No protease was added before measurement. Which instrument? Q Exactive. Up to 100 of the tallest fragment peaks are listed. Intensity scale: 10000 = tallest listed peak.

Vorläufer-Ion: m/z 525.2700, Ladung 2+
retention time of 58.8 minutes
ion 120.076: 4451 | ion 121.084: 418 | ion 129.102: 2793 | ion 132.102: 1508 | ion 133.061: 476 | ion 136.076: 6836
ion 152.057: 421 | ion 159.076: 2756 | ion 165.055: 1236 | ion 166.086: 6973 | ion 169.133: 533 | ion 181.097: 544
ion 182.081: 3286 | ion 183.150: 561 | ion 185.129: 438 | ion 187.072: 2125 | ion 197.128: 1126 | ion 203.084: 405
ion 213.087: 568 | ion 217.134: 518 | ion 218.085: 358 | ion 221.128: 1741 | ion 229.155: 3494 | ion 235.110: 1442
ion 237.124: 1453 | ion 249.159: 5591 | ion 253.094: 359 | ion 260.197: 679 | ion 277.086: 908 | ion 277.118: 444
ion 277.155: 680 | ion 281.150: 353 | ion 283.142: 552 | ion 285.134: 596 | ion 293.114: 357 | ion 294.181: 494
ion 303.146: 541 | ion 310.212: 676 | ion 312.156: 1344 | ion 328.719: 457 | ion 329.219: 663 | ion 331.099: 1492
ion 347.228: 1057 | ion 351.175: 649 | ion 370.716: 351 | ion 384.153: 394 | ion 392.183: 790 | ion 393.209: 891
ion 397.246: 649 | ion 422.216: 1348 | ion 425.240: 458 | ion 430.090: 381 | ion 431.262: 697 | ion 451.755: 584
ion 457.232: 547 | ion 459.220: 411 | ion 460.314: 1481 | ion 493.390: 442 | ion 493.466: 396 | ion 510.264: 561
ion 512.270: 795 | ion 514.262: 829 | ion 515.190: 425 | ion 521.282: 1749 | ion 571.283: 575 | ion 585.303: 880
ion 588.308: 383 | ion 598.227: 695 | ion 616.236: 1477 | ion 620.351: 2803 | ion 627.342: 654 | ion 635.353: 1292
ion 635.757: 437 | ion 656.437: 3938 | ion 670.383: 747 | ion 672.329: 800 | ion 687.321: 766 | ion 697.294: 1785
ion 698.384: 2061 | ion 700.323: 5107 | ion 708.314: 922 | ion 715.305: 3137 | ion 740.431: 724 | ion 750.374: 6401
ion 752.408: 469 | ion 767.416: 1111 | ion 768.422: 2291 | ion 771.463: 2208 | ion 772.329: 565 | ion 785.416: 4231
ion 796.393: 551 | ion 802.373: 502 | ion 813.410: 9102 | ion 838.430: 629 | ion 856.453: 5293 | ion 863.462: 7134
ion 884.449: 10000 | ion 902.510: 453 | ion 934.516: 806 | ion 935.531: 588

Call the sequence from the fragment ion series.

The precursor has m/z 525.2700 and charge 2+, which gives a neutral mass of 1048.525 Da.

y-ion ladder, read starting at the C-terminus, from H2O plus a proton (19.018):
y1 166.086: +147.068 = F
y2 237.124: +71.038 = A
y 635.353: +398.229 = an unread stretch
y 750.374: +115.021 = D
y 863.462: +113.088 = L/I
Between the last y ion and the whole peptide (MH+): 186.07 = perhaps W, or A + D, or E + G (order unknown)

b-ion ladder, read starting at the N-terminus, from a single proton (1.007):
b 187.072: +186.065 = perhaps W, or A + D, or E + G (order unknown)
b 571.283: +384.211 = an unread stretch
b 700.323: +129.040 = E
b 813.410: +113.087 = L/I
b 884.449: +71.039 = A
From the last b ion to the whole peptide (MH+ - H2O): 147.07 = F

Between the cleavages of b 571.283 and y 635.353, by the precursor mass: 156.10 = R

That gives <186.065>LDRELAF; these steps do not settle the rest. L is written for L/I.

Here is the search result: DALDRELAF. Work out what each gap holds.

DA weighs 186.064, for the gap of 186.065.
The whole peptide comes to 1048.519 Da, against 1048.525 measured.

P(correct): 99%
Matched peaks: 166.086 y1+ +F, 237.124 y2+ +A, 635.353 y5+ +REL, 750.374 y6+ +D, 863.462 y7+ +L, 187.072 b2+ +DA, 571.283 b5+ +LDR, 700.323 b6+ +E, 813.410 b7+ +L, 884.449 b8+ +A, 159.076 a2+, 672.329 a6+, 785.416 a7+, 856.453 a8+, 514.262 internal LDRE
Likely also present: LYDPVISKL, 2+, precursor 524.31. Ions: 132.102 y1+, 260.197 y2+, 277.155 b2+, 347.228 y3+, 392.183 b3+, 460.314 y4+, 588.308 b5+, 656.437 y6+, 771.463 y7+